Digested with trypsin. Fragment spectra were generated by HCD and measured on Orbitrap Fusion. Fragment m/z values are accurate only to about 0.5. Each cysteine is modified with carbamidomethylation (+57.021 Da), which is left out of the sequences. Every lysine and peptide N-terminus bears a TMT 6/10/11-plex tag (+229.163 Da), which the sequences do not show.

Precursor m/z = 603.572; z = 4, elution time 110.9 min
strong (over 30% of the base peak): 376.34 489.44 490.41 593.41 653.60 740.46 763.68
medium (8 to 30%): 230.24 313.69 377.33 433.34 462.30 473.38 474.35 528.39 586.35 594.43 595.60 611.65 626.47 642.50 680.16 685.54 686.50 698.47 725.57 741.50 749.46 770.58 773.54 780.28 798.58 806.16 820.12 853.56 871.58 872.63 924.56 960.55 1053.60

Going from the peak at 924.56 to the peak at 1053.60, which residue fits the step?
Peak-to-peak difference 129.04; matches glutamate (E), residue mass 129.04.

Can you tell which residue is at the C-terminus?
It is lysine (K).

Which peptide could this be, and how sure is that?
TMMFLAEHDYGLFHLK, firm, 99%

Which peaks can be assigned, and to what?
  376.34 y1
  377.33 y1+i
  462.30 b2
  489.44 y2
  490.41 y2+i
  593.41 b3
  594.43 b3+i
  611.65 y8^2
  626.47 y3
  653.60 b9^2
  680.16 y9^2
  740.46 b4
  741.50 b4+i
  763.68 b11^2
  773.54 y4
  780.28 y11^2
  820.12 b12^2
  853.56 b5
  924.56 b6
  1053.60 b7

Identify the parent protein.
Protein virilizer homolog (VIRMA, Q69YN4), residues 1350 to 1365.

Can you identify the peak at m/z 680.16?
The annotation at m/z 680.16 is y9^2, which stands for the last 9 residues (HDYGLFHLK), charge 2+.